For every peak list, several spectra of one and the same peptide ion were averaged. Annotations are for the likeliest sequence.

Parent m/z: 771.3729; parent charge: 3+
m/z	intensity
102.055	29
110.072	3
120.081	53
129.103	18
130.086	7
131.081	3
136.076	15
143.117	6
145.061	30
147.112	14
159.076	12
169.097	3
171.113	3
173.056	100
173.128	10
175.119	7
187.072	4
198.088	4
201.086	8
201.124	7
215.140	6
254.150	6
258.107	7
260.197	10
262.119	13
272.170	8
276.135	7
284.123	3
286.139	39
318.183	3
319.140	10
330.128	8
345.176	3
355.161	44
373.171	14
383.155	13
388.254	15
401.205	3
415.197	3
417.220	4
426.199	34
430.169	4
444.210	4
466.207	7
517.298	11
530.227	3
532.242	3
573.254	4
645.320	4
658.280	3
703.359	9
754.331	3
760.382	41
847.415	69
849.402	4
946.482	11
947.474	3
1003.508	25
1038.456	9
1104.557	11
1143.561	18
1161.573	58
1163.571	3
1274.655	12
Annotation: 102.055: imm. E, 120.081: imm. F, 129.103: y1-H2O, 130.086: y1-NH3, 131.081: internal-SA-CO, 143.117: internal-IG-CO, 145.061: a1, 147.112: y1, 159.076: internal-SA, 171.113: internal-IG, 173.056: b1, 173.128: internal-LS-CO, 187.072: internal-EG, 201.086: internal-AE, 201.124: internal-LS, 258.107: internal-AEG, 260.197: y2, 262.119: internal-FN, 286.139: b2, 318.183: internal-FIG, 319.140: internal-GFN, 345.176: a3, 355.161: b3-H2O, 373.171: b3, 388.254: y4, 401.205: internal-LSAE, 426.199: b4-H2O, 444.210: b4, 466.207: internal-GFNF, 517.298: y5, 573.254: b5, 703.359: y7, 760.382: y8, 847.415: y9, 946.482: y10, 947.474: y10 isotope, 1003.508: y11, 1038.456: b9, 1104.557: y12, 1143.561: y13-H2O, 1161.573: y13, 1274.655: y14
Peptide candidates: {"(+43.01)-ELSAEGFNFIGTGVSGGEEGALK": "very high, 99%"}
Elemental formula: C100H154N26O37
Cleavages seen: 17 of 22

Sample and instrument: Source organism: Escherichia coli. Frag. method: HCD.